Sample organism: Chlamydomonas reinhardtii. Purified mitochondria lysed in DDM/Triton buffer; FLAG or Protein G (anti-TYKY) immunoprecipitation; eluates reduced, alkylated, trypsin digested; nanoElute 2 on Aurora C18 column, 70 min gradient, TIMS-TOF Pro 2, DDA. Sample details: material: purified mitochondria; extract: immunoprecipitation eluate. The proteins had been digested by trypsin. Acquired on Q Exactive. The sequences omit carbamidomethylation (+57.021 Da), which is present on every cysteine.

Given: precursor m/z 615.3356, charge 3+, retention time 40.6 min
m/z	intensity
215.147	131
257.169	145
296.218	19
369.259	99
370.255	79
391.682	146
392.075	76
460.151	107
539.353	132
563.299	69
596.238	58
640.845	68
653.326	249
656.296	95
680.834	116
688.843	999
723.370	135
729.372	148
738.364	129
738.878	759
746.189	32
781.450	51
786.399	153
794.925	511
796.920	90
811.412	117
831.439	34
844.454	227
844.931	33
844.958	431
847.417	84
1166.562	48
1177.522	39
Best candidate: GVVLVATSNRPPDDLYK, probability 0.90
Modified residues: none | Chemical formula: C82H134N22O26 | Calculated monoisotopic mass: 1842.9840 Da | Mass error: +0.5 ppm | Explained intensity: 50% | Cleavages seen: 6 of 16 | Protein's organism: Chlamydomonas reinhardtii | Measured neutral mass: 1842.985 Da | Order not shown by the fragments: G1-V2, T7-R10, P11-K17
Interpreted peaks: 688.84 = y12^2+; 794.93 = y14^2+; 844.96 = y15^2+ iso1; 844.45 = y15^2+; 786.40 = y14-17^2+; 729.37 = y13-18^2+; 539.35 = b6; 738.36 = y13^2+; 847.42 = y7